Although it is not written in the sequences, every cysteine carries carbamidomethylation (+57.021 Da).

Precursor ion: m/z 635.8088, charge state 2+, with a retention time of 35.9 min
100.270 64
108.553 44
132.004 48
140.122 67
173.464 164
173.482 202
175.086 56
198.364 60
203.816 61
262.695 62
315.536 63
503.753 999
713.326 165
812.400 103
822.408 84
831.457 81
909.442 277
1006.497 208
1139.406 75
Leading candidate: YTPPVPDYYR
How sure: high
Monoisotopic mass: 1269.6030 Da
Error: +0.0 ppm
Explained intensity: 61%
Backbone bonds with an ion: 4 of 9
From protein: RNA-binding protein (rna15, B6JXU9)
Location: 287-296
Taxon: Schizosaccharomyces japonicus
Order taken from the database: Y1-T2, P6-R10
Assigned peaks: [(713.326, "y_5"), (812.400, "y_6"), (909.442, "y_7"), (1006.497, "y_8"), (503.753, "y_8 2+")]

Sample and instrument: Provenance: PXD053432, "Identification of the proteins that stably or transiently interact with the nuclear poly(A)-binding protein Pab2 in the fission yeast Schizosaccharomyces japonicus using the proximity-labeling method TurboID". Sample from Schizosaccharomyces japonicus. Proteolytic enzyme: trypsin. Recorded with HCD fragmentation (instrument: Orbitrap Fusion).